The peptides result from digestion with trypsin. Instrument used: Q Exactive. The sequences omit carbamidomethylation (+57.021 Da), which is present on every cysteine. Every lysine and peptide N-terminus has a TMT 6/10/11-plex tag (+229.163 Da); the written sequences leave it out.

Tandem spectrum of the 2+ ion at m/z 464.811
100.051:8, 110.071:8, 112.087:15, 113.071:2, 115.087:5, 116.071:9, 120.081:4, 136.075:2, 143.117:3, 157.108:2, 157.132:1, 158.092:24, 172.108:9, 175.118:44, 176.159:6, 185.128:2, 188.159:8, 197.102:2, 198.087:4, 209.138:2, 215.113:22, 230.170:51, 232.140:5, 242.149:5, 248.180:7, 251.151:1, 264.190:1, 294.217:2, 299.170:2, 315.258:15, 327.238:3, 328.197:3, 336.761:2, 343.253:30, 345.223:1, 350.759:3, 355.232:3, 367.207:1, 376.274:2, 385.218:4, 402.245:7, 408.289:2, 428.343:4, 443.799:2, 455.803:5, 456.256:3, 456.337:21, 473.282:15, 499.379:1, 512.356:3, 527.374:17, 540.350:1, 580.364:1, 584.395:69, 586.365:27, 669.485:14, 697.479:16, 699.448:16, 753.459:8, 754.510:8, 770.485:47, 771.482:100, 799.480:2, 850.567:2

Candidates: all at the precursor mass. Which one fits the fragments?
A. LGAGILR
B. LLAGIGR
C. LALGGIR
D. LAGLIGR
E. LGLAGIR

The answer is LLAGIGR, option B.

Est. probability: 99%
Fragment annotation: 175.118 is y1 | 232.140 is y2 | 345.223 is y3 | 402.245 is y4 | 473.282 is y5 | 586.365 is y6 | 343.253 is b1 | 456.337 is b2 | 527.374 is b3 | 584.395 is b4 | 697.479 is b5 | 157.108 is y1-H2O | 158.092 is y1-NH3 | 215.113 is y2-NH3 | 328.197 is y3-NH3 | 385.218 is y4-NH3 | 456.256 is y5-NH3 | 315.258 is a1 | 428.343 is a2 | 499.379 is a3 | 669.485 is a5 | 455.803 is precursor-H2O^2 | 157.132 is internal LA-CO | 185.128 is internal LA | 242.149 is internal LAG | 299.170 is internal AGIG | 355.232 is internal LAGI | 112.087 is imm. R-NH3 | 230.170 is intact tag